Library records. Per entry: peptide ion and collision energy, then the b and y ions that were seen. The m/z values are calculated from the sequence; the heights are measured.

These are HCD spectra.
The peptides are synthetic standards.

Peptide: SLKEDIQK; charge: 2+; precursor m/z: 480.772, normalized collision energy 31
- 147.11;37 y1
- 201.12;9 b2
- 275.17;17 y2
- 380.71;27 y6^2+
- 388.26;26 y3
- 437.26;12 y7^2+
- 503.28;17 y4
- 573.29;30 b5
- 632.33;65 y5
- 686.37;25 b6
- 760.42;100 y6

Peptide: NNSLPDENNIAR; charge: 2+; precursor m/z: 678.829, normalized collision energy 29
- 175.12;2 y1
- 229.09;21 b2
- 246.16;1 y2
- 316.13;14 b3
- 464.73;11 y8^2+
- 521.27;3 y9^2+
- 587.33;3 y5
- 716.37;8 y6
- 831.40;3 y7
- 928.45;100 y8
- 1041.53;10 y9
- 1128.56;10 y10

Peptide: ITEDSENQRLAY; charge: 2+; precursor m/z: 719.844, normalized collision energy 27
- 182.08;25 y1
- 215.14;70 b2
- 253.12;26 y2
- 344.18;4 b3
- 366.20;4 y3
- 459.21;18 b4
- 522.30;25 y4
- 537.25;49 b9^2+
- 546.24;6 b5
- 548.26;1 y9^2+
- 593.79;25 b10^2+
- 612.78;7 y10^2+
- 629.31;21 b11^2+
- 650.36;20 y5
- 663.30;13 y11^2+
- 675.28;4 b6
- 764.40;45 y6
- 789.33;3 b7
- 893.45;30 y7
- 917.38;3 b8
- 980.48;61 y8
- 1073.49;24 b9
- 1095.51;73 y9
- 1186.57;13 b10
- 1224.55;100 y10
- 1257.61;9 b11
- 1325.60;44 y11

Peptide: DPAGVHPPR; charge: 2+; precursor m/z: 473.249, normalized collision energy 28
- 175.12;7 y1
- 213.09;6 b2
- 253.65;4 y4^2+
- 272.17;3 y2
- 284.12;5 b3
- 303.18;2 y5^2+
- 331.69;9 y6^2+
- 341.15;12 b4
- 367.21;13 y7^2+
- 369.22;41 y3
- 415.74;100 y8^2+
- 440.21;10 b5
- 506.28;30 y4
- 577.27;16 b6
- 605.35;4 y5
- 662.37;21 y6
- 733.41;13 y7

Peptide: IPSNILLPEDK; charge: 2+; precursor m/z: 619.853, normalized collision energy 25
- 147.11;3 y1
- 211.14;7 b2
- 262.14;11 y2
- 298.18;1 b3
- 412.22;10 b4
- 488.24;34 y4
- 525.30;13 b5
- 563.31;100 y10^2+
- 601.32;13 y5
- 638.39;13 b6
- 714.40;20 y6
- 751.47;11 b7
- 827.49;6 y7
- 941.53;5 y8
- 977.57;4 b9
- 1028.56;20 y9
- 1092.59;2 b10
- 1125.61;13 y10

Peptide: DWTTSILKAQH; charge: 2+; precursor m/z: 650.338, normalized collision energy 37
- 156.08;100 y1
- 284.14;7 y2
- 298.68;2 y5^2+
- 302.11;72 b2
- 355.17;35 y3
- 355.22;2 y6^2+
- 398.74;5 y7^2+
- 403.16;14 b3
- 449.26;6 y8^2+
- 473.26;2 b8^2+
- 483.27;37 y4
- 499.79;5 y9^2+
- 591.24;1 b5
- 596.35;41 y5
- 709.44;14 y6
- 796.47;22 y7
- 897.52;20 y8
- 945.50;2 b8
- 998.56;18 y9
- 1016.54;3 b9
- 1144.60;1 b10

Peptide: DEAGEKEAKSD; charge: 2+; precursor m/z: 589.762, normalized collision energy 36
- 134.04;12 y1
- 221.08;44 y2
- 245.08;100 b2
- 316.11;15 b3
- 339.18;4 y6^2+
- 349.17;12 y3
- 373.14;9 b4
- 420.21;9 y4
- 432.21;8 y8^2+
- 467.73;22 y9^2+
- 502.18;5 b5
- 523.24;18 b10^2+
- 532.25;6 y10^2+
- 549.25;9 y5
- 677.35;17 y6
- 759.32;13 b7
- 806.39;4 y7
- 830.35;14 b8
- 863.41;17 y8
- 934.45;15 y9
- 958.45;6 b9

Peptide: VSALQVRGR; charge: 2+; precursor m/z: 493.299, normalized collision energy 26
- 175.12;40 y1
- 187.11;49 b2
- 232.14;40 y2
- 258.14;41 b3
- 364.73;13 y6^2+
- 371.23;36 b4
- 388.24;11 y3
- 400.25;53 y7^2+
- 443.76;84 y8^2+
- 487.31;27 y4
- 499.29;13 b5
- 598.36;100 b6
- 615.37;40 y5
- 754.46;40 b7
- 811.48;16 b8

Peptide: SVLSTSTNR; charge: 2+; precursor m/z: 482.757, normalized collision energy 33
- 175.12;9 y1
- 187.11;51 b2
- 289.16;1 y2
- 300.19;6 b3
- 390.21;6 y3
- 477.24;20 y4
- 578.29;42 y5
- 665.32;100 y6
- 778.41;93 y7

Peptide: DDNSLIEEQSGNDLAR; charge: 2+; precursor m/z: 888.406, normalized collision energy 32
- 175.12;11 y1
- 231.06;8 b2
- 246.16;6 y2
- 345.10;27 b3
- 359.24;21 y3
- 432.14;26 b4
- 474.27;4 y4
- 545.22;4 b5
- 588.31;3 y5
- 645.33;16 y6
- 658.30;3 b6
- 732.36;30 y7
- 787.35;1 b7
- 860.42;26 y8
- 989.46;41 y9
- 1118.51;100 y10
- 1231.59;84 y11
- 1344.68;21 y12
- 1431.71;24 y13
- 1545.75;3 y14

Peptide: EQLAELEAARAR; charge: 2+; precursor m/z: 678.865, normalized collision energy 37
- 175.12;49 y1
- 246.16;14 y2
- 258.11;100 b2
- 371.19;27 b3
- 393.73;35 y7^2+
- 442.23;7 b4
- 458.25;8 y8^2+
- 493.77;15 y9^2+
- 544.33;24 y5
- 550.31;30 y10^2+
- 571.27;8 b5
- 614.34;25 y11^2+
- 673.37;19 y6
- 786.46;25 y7
- 915.50;21 y8
- 986.54;31 y9
- 1099.62;15 y10
- 1111.57;7 b10
- 1182.61;5 b11

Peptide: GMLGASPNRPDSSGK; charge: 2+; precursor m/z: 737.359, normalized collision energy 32
- 147.11;14 y1
- 189.07;36 b2
- 204.13;21 y2
- 291.17;11 y3
- 302.15;11 b3
- 359.17;14 b4
- 378.20;39 y4
- 430.21;11 b5
- 479.24;18 y9^2+
- 517.24;7 b6
- 522.76;32 y10^2+
- 558.28;14 y11^2+
- 586.79;64 y12^2+
- 590.28;18 y6
- 643.33;93 y13^2+
- 708.85;11 y14^2+
- 728.34;29 b8
- 746.38;7 y7
- 860.42;7 y8
- 884.44;14 b9
- 957.47;100 y9
- 1044.51;71 y10
- 1096.52;29 b11
- 1115.54;25 y11
- 1172.57;82 y12
- 1183.55;7 b12
- 1270.58;7 b13
- 1285.65;18 y13
- 1327.61;7 b14